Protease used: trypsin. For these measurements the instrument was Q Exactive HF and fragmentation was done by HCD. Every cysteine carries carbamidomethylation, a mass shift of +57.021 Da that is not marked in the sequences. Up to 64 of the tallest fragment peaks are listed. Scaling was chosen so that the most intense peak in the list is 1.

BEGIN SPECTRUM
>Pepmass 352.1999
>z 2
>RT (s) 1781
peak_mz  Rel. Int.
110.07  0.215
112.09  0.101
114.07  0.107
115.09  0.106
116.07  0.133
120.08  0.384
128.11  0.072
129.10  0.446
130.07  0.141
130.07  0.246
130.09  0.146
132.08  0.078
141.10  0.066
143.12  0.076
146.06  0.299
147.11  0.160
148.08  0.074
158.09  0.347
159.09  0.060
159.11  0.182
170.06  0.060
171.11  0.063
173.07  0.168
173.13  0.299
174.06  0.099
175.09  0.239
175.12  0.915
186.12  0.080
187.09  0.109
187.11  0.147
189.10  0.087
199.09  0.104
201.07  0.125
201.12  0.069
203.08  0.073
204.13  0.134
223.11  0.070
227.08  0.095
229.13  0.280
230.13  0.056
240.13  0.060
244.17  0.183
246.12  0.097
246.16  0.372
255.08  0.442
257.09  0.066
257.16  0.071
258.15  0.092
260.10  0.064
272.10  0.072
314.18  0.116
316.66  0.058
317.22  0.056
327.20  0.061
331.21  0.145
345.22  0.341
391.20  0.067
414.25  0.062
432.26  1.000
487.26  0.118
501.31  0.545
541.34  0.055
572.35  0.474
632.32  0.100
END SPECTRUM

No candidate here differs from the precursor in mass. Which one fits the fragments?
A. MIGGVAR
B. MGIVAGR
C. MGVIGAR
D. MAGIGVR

D, peptide MAGIGVR. Matches among the b and y ions: 4 for A, 2 for B, 3 for C and 6 for D.

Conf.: strong
What each peak is:
y1	175.12
y5	501.31
y6	572.35
y1-NH3	158.09
a2	175.09
y3	331.21
y3-NH3	314.18
R-NH3 immonium	112.09
b2	203.08
y2-NH3	257.16
b3	260.10
int. GIGV	327.20